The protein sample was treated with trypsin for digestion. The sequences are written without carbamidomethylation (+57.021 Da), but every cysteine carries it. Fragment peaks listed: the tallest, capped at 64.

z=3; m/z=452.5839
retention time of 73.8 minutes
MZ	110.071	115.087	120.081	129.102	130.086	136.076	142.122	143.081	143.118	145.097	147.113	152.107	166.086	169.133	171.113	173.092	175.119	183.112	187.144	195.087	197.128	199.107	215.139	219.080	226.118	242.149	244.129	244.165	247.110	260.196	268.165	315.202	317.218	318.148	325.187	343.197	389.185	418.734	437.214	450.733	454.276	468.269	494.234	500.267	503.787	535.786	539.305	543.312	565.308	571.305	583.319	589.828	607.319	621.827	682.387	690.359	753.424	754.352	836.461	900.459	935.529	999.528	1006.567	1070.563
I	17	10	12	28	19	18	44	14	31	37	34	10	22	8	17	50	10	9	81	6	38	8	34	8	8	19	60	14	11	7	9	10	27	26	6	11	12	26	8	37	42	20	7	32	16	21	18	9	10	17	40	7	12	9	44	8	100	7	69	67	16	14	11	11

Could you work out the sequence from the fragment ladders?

Precursor (3+) at m/z 452.5839: neutral mass 1354.730 Da.

Reading from the C-terminal end, the y series starts at water plus a proton (19.018):
y1 147.113: +128.095 = K
y2 260.196: +113.083 = L/I
y3 317.218: +57.022 = G
y4 454.276: +137.058 = H
y5 583.319: +129.043 = E
y6 682.387: +99.068 = V
y7 753.424: +71.037 = A
y8 900.459: +147.035 = M(+15.99)
y9 999.528: +99.069 = V
y10 1070.563: +71.035 = A
Remaining mass between the last y ion and MH+: 285.17 = a stretch that the mass alone does not identify

Sequence with mass gaps: [gap 285.17]AVM(ox)AVEHGLK. L = Leu or Ile.

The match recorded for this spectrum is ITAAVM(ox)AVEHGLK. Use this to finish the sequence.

285.17: ITA, 285.169 by calculation
Calculated mass 1354.728 Da; observed 1354.730 Da.

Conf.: 99%
Fragment ions: 110.071 [immonium H], 115.087 [internal AA-CO], 129.102 [y1-H2O+], 130.086 [y1-NH3+], 143.081 [internal AA], 143.118 [internal AV-CO], 145.097 [internal TA-CO], 147.113 [y1+], 171.113 [internal AV], 173.092 [internal TA], 187.144 [a2+], 195.087 [internal HG], 197.128 [b2-H2O+], 215.139 [b2+], 219.080 [internal M(ox)A], 226.118 [internal TAA-H2O], 242.149 [internal AAV], 244.129 [internal TAA], 247.110 [internal VM(ox)], 260.196 [y2+], 268.165 [b3-H2O+], 317.218 [y3+], 318.148 [internal AVM(ox)], 343.197 [internal TAAV], 389.185 [internal AAVM(ox)], 418.734 [y8-CH4SO++], 437.214 [internal AVEH], 450.733 [y8++], 454.276 [y4+], 468.269 [y9-CH4SO++], 500.267 [y9++], 503.787 [y10-CH4SO++], 535.786 [y10++], 539.305 [y11-CH4SO++], 565.308 [y5-H2O+], 571.305 [y11++], 583.319 [y5+], 589.828 [y12-CH4SO++], 621.827 [y12++], 682.387 [y6+], 753.424 [y7+], 836.461 [y8-CH4SO+], 900.459 [y8+], 935.529 [y9-CH4SO+], 999.528 [y9+], 1006.567 [y10-CH4SO+], 1070.563 [y10+]